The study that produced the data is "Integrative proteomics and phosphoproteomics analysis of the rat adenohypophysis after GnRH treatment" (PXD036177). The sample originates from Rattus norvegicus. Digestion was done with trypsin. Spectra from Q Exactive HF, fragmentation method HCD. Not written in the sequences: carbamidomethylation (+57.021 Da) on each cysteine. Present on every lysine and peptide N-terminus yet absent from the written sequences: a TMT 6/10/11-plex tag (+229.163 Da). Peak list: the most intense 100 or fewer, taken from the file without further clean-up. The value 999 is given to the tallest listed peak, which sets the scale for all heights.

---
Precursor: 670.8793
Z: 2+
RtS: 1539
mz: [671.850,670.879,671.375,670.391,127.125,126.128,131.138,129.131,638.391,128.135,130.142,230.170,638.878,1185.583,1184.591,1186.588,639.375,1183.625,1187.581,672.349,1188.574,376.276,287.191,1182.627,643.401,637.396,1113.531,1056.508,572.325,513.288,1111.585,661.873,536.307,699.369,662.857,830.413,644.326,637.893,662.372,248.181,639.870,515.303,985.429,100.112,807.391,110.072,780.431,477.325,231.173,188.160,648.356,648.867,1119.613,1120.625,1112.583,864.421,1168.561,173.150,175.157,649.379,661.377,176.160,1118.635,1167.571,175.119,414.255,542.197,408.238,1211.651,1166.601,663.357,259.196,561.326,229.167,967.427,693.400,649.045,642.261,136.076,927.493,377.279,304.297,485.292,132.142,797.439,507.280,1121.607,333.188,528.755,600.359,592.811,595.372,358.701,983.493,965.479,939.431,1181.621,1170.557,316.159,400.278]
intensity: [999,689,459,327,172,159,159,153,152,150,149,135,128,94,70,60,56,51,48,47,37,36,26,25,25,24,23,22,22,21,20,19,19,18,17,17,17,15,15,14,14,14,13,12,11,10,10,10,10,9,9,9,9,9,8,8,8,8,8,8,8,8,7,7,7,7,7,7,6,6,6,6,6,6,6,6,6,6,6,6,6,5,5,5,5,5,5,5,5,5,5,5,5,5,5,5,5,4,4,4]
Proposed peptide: PSFSSETK
Confidence in the match: likely
Fragment annotation: 376.28 -> y1; 477.33 -> y2; 693.40 -> y4; 780.43 -> y5; 927.49 -> y6; 414.26 -> b2; 561.33 -> b3; 648.36 -> b4; 965.48 -> b7; 661.87 -> precursor-H2O 2+; 670.88 -> precursor 2+; 230.17 -> whole tag; 126.13 -> reporter; 127.13 -> reporter; 128.14 -> reporter; 129.13 -> reporter; 130.14 -> reporter; 131.14 -> reporter; 132.14 -> reporter M+1; 231.17 -> whole tag M+1; 377.28 -> y1 M+1; 662.37 -> precursor-H2O 2+ M+1; 671.38 -> precursor 2+ M+1